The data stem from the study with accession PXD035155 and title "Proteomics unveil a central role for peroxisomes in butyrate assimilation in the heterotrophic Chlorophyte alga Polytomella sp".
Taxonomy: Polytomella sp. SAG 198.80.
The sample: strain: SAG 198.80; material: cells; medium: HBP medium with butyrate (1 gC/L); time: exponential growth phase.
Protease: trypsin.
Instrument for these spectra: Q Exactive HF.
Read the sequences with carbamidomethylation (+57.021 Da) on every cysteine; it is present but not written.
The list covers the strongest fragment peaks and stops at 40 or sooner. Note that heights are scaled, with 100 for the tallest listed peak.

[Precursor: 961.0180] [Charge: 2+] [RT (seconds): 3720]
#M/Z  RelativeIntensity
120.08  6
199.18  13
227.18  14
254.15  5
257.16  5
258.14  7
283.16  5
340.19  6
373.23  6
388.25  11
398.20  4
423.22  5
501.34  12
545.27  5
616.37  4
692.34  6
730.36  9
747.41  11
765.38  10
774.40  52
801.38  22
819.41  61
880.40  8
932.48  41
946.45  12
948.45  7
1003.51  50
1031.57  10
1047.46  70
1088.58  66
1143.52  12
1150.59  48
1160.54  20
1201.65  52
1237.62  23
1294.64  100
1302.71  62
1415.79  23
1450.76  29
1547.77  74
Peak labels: 120.08 immonium F, 199.18 a2, 227.18 b2, 254.15 int. PGV, 257.16 y2-H2O, 258.14 y2-NH3, 388.25 y3, 398.20 int. PGVGS, 501.34 y4, 545.27 int. PGVGSF, 616.37 y5, 747.41 y6, 765.38 y15-H2O 2+, 774.40 y15 2+, 1003.51 y9, 1150.59 y10, 1237.62 y11, 1294.64 y12, 1450.76 y14, 1547.77 y15
Peptide call: LIFPGVGSFGQAMDILQK, 0.99
Modified residues: none
Theoretical neutral mass: 1920.0179 Da
Precursor mass error: +1.8 ppm
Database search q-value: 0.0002
Protein: Imidazole glycerol phosphate synthase hisHF (PPAR00522_LOCUS16268, A0A7S0V8H8)
Neutral mass: 1920.021 Da
Order not shown by the fragments: G5-V6, G10-A12, L16-K18